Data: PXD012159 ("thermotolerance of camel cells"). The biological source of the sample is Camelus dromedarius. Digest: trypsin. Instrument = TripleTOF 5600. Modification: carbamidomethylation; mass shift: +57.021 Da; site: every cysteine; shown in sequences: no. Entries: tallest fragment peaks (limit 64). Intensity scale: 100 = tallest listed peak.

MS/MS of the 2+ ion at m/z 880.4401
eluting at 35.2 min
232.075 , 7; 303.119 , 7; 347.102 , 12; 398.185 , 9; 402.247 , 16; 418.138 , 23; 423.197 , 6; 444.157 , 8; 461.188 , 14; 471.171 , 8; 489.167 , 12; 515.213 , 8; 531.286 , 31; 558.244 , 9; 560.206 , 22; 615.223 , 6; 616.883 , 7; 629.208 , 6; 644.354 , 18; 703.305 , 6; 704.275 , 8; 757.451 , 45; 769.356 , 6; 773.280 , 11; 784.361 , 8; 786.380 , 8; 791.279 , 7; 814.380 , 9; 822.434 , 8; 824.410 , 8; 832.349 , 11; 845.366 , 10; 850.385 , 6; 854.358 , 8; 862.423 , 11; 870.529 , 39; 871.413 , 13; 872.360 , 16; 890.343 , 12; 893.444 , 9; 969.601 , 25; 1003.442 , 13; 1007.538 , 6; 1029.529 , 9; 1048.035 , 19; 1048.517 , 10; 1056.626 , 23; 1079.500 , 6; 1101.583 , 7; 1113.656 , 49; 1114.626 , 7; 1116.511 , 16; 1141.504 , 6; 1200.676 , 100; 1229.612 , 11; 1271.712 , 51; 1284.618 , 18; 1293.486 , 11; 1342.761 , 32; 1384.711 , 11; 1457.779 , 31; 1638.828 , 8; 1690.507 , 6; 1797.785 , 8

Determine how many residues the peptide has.
The peptide has 17 residues.

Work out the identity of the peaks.
1200.676 [y11] | 1271.712 [y12] | 1113.656 [y10] | 757.451 [y6] | 870.529 [y7] | 1342.761 [y13] | 531.286 [y4] | 1457.779 [y14] | 969.601 [y8] | 418.138 [b4] | 1056.626 [y9] | 560.206 [b6] | 644.354 [y5] | 1116.511 [b12] | 402.247 [y3] | 872.360 [b10-18] | 871.413 [prec-18^2] | 1003.442 [b11] | 489.167 [b5] | 890.343 [b10] | 347.102 [int. CAD] | 773.280 [b9-18] | 1229.612 [b13] | 471.171 [b5-18] | 704.275 [b8] | 232.075 [b2] | 303.119 [b3] | 791.279 [b9] | 629.208 [b7-18]

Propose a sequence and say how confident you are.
{"ACADAASGSVILLENLR": "99%"}